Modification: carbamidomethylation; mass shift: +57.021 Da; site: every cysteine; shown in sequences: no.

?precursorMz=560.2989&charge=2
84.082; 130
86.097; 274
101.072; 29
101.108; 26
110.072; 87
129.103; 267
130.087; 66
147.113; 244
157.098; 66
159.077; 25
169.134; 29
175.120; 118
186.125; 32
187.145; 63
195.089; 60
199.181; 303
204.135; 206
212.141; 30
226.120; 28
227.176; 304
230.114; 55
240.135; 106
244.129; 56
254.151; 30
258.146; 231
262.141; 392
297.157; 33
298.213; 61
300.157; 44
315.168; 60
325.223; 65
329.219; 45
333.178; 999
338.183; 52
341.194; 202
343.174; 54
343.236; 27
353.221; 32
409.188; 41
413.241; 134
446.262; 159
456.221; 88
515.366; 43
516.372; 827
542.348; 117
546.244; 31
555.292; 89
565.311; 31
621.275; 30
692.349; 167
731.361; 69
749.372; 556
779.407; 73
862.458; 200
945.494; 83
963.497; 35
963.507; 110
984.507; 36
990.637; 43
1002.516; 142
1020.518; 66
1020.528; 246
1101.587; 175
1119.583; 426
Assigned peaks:
ion	m/z
y1 +K	147.113
y2 +G	204.135
y3 +H	341.194
y4 +D	456.221
y5 +V	555.292
y6 +H	692.349
y7 +G	749.372
y8 +I	862.458
y9 +T	963.497
y10 +G	1020.518
b2 +VG	157.098
b3 +T	258.146
b6 +IGH	565.311
b8 +VD	779.407
y1-NH3	130.087
y2-H2O	186.125
y7-H2O	731.361
y9-H2O	945.494
y10-H2O	1002.516
b3-H2O	240.135
b4-H2O	353.221
a2	129.103
internal GHVD	409.188
imm. K-NH3	84.082
imm. L/I	86.097
imm. K	101.108
imm. H	110.072
Putative peptide: VGTIGHVDHGK - near certain, 99%
Error: -0.0 ppm; Share of listed intensity explained: 40%; Backbone bonds with an ion: 10 of 10; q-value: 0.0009; Order taken from the database: none

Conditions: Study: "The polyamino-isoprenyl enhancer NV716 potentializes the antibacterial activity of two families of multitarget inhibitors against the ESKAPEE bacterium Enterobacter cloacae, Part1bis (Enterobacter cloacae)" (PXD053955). The sample is from Enterobacter cloacae. Conditions of this sample: strain: ATCC 23355; material: cell lysate; extract: streptavidin enrichment of click-labelled proteins. Digestion protease: trypsin. Mass spectrometer used: Q Exactive Plus. Note that fragments of known charge are reported as if singly charged.